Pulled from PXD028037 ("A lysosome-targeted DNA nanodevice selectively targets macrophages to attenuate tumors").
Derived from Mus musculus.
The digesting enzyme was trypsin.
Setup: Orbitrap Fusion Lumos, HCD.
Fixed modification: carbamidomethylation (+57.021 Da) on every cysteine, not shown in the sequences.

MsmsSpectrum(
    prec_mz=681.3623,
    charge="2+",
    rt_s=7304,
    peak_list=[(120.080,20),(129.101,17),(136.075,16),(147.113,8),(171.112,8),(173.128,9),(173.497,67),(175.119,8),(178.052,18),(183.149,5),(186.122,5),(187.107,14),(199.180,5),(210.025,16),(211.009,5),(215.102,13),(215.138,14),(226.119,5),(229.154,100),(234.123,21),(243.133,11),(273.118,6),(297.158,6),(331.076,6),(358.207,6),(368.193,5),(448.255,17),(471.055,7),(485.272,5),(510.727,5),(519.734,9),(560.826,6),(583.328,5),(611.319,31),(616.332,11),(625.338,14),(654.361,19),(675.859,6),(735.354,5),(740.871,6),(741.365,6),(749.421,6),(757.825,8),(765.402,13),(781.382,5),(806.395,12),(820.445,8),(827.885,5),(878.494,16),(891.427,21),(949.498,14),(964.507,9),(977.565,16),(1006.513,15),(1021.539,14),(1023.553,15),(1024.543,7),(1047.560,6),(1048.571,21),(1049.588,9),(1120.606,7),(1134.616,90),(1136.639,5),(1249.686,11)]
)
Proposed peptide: ELISLALSADDSK
Confidence in the match: 90%
Runners-up: none
Monoisotopic mass: 1360.7086 Da; Bonds covered: 5 of 12; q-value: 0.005; From protein: tRNA (32-2'-O)-methyltransferase regulator THADA (Thada, A8C756); Location: 1181-1193; Protein's organism: Mus musculus; Residues whose order the peaks leave open: E1-L2, S4-L5, L7-S12
Interpreted peaks: 147.113 = y1; 735.354 = y7; 806.395 = y8; 1006.513 = y10; 243.133 = b2; 129.101 = y1-H2O; 215.138 = a2